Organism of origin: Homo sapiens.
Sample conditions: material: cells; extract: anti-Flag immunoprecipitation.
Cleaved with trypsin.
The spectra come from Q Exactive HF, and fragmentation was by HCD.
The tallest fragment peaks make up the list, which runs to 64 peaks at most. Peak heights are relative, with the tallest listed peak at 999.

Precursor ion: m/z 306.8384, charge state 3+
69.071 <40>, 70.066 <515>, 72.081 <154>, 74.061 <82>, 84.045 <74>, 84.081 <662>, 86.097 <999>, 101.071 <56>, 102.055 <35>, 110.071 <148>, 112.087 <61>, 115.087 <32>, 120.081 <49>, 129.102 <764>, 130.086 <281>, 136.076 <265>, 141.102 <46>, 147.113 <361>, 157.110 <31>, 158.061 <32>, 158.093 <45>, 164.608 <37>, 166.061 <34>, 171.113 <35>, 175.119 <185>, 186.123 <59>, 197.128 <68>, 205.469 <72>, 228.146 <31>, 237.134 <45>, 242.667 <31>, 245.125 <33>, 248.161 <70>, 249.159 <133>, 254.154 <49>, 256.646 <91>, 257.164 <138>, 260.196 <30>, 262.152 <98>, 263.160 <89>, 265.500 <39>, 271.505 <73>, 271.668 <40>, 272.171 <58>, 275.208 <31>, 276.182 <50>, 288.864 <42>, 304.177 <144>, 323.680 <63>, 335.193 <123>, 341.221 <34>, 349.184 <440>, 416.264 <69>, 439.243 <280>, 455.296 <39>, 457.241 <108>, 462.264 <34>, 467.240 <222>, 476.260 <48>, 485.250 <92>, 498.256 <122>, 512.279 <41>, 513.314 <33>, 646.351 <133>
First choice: SGKPSLSSR (secure, 99%)
Formula: C37H67N13O14; Calculated mass: 917.4930 Da; Matched intensity: 40%; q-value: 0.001
Labelled peaks: imm P 70.066; imm K-NH3 84.081; imm L/I 86.097; imm R-NH3 112.087; y1-H2O 157.110; y1-NH3 158.093; y1 175.119; y2-NH3 245.125; y2 262.152; y6++ 323.680; y3 349.184; b5 457.241; y4 462.264; y6 646.351